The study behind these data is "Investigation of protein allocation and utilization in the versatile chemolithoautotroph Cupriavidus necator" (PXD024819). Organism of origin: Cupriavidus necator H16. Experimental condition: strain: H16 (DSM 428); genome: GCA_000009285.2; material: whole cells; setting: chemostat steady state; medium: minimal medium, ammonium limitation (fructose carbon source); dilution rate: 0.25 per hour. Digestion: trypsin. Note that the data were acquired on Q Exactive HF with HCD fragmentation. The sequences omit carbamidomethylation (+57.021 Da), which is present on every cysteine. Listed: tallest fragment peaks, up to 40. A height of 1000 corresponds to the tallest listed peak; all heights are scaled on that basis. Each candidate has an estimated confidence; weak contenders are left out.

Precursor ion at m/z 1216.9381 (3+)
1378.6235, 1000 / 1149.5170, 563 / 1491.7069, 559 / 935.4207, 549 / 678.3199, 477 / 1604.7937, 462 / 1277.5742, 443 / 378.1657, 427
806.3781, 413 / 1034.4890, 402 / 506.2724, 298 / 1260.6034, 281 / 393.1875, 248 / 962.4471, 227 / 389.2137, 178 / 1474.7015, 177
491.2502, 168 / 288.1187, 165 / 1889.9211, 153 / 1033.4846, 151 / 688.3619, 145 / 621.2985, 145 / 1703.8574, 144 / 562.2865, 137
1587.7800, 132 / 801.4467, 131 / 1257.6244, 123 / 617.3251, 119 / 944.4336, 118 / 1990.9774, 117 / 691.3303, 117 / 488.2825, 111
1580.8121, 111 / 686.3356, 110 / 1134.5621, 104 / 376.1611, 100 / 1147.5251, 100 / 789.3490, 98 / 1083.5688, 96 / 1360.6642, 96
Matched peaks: {"393.1875": "y2", "506.2724": "y3", "621.2985": "y4", "678.3199": "y5", "806.3781": "y6", "935.4207": "y7", "1034.4890": "y8", "1149.5170": "y9", "1277.5742": "y10", "1378.6235": "y11", "1491.7069": "y12", "1604.7937": "y13", "1703.8574": "y14", "1889.9211": "y16", "1990.9774": "y17", "378.1657": "b3", "491.2502": "b4", "562.2865": "b5", "691.3303": "b6", "962.4471": "b9", "1033.4846": "b10", "1147.5251": "b11", "1260.6034": "b12", "1474.7015": "b14", "1587.7800": "b15", "376.1611": "y2-NH3", "789.3490": "y6-NH3", "944.4336": "b9-H2O", "288.1187": "TGE internal"}
Matches: {"TFEIAEDGVANIVDLATGEVLLTQDVEQGDIW[Dioxidation]R": "fairly confident"}
Modified residues: dioxidation on W32 | Formula: C159H250N40O58 | Theoretical neutral mass: 3647.7843 Da | Share of listed intensity explained: 86% | Backbone bonds with an ion: 25 of 32 | From protein: Isocitrate dehydrogenase [NADP] (icd2, Q0JZW1) | Position in protein: 428-460 | Taxon: Cupriavidus necator | Order not fixed by the main ion series: T1-E3, D7-V9, V13-D14, G18-E19, W32-R33